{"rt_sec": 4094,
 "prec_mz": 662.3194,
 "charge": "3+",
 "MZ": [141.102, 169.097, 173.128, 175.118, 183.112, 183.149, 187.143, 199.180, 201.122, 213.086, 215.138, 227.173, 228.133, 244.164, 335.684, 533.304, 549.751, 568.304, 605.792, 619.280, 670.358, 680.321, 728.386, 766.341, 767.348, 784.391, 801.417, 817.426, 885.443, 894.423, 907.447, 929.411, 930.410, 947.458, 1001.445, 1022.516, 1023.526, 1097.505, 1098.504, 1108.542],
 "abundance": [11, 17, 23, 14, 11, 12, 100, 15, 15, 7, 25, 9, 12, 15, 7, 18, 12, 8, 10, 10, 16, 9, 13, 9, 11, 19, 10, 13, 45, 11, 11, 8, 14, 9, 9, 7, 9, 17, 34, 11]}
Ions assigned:
mz,ion
244.164,y(2)
680.321,y(6)
907.447,y(8)
784.391,b(7)
947.458,b(8)
Hits:
#1 QRSPLSDYMNLDFSSPK (0.90)
Modified residues: none | Calculated mass: 1983.9360 Da | Precursor error: +0.2 ppm | Cleavages seen: 5 of 16 | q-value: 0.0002 | Source protein: Insulin receptor substrate 2 (IRS2, Q9Y4H2) | Location: 971-987 | Measured neutral mass: 1983.936 Da | Residues whose order the peaks leave open: Q1-D7, N10-L11, D12-S15, P16-K17

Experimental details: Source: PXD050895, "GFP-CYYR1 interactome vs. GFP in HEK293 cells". The material is from Homo sapiens. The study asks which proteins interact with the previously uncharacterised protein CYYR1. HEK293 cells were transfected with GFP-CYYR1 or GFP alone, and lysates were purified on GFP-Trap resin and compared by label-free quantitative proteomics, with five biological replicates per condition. Experimental condition: strain: HEK293; material: cell lysate; extract: GFP-Trap affinity pull-down. Cleaved with trypsin. Instrument used: Q Exactive HF-X. Fragmentation used: HCD.